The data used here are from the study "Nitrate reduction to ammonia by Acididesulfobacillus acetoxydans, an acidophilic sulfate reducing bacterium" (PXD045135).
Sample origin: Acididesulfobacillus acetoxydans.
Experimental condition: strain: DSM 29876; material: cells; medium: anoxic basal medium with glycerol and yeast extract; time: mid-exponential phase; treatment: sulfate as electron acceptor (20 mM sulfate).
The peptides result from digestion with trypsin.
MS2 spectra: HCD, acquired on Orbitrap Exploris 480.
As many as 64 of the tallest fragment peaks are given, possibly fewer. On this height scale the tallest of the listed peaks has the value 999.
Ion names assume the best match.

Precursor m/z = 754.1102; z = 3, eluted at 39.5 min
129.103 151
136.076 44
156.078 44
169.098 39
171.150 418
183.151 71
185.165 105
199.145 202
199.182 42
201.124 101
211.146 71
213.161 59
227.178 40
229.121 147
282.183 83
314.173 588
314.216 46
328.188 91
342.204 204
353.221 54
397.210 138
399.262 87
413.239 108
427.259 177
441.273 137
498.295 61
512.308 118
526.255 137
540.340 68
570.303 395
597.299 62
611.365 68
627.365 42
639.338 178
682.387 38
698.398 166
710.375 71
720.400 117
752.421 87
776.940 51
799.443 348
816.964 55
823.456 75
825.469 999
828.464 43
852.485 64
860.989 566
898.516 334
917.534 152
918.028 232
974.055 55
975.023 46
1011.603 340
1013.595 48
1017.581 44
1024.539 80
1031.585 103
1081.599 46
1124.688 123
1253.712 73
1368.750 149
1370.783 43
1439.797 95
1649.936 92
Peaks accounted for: 570.303 y5, 698.398 y6 +K, 799.443 y7 +T, 898.516 y8 +V, 1011.603 y9 +I, 1124.688 y10 +I, 1253.712 y11 +E, 627.365 y11^2+, 1368.750 y12 +D, 1439.797 y13 +A, 720.400 y13^2+, 776.940 y14^2+ +L, 1649.936 y15 +P, 825.469 y15^2+, 860.989 y16^2+ +A, 917.534 y17^2+ +L, 974.055 y18^2+ +L, 1031.585 y19^2+ +D, 199.145 b2 +VV, 314.173 b3 +D, 427.259 b4 +L, 540.340 b5 +L, 816.964 y15-NH3^2+, 852.485 y16-NH3^2+, 171.150 a2, 399.262 a4, 169.098 internal AP, 183.151 internal PL-CO, 185.165 internal IV-CO, 199.182 internal LL-CO, 201.124 internal VT, 211.146 internal PL, 213.161 internal IV, 227.178 internal LL, 229.121 internal DL, 282.183 internal LAP, 328.188 internal VDL, 342.204 internal DLL, 353.221 internal APLA, 397.210 internal PLAD, 413.239 internal DLLA, 441.273 internal VDLL, 526.255 internal PLADE, 639.338 internal PLADEI, 918.028 y17^2+ M+1
Rank 1: VVDLLAPLADEIIVTKPNSPR
Match confidence: secure, 99%
Explained intensity: 87%
Bond coverage: 15 of 20
From protein: tetrahydrofolate synthase (DEACI_0067, A0A8S0Y1E5)
Position in protein: 469-489
Organism: Acididesulfobacillus acetoxydans
Precursor neutral mass: 2259.309 Da